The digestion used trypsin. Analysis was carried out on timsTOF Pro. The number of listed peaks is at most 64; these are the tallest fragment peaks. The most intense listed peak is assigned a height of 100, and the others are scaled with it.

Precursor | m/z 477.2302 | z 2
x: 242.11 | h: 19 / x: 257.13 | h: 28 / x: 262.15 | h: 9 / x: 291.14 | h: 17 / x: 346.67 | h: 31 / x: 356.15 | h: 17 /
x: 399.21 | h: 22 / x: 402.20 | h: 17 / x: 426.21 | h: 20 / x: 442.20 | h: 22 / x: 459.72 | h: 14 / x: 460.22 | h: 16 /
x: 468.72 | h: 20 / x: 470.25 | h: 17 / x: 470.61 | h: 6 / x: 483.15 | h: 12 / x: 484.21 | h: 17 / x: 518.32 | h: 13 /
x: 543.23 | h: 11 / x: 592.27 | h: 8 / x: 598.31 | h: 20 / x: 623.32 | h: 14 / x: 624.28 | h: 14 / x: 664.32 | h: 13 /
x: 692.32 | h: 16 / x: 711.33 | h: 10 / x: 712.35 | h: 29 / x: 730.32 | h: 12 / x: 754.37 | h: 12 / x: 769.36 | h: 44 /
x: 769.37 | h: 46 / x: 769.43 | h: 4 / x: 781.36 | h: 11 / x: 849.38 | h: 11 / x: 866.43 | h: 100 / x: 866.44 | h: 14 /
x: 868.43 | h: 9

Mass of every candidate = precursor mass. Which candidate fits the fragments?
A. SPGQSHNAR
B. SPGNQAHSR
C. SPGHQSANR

Candidate B.

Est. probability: 99%
Fragment assignments: y8 at 866.43; y7 at 769.37; y6 at 712.35; y3 at 399.21; y5 at 598.31; precursor-NH3 2+ at 468.72; b3 at 242.11; y5-NH3 2+ at 291.14; b4 at 356.15; y4 at 470.25; b7 at 692.32; y8-NH3 at 849.38; y2 at 262.15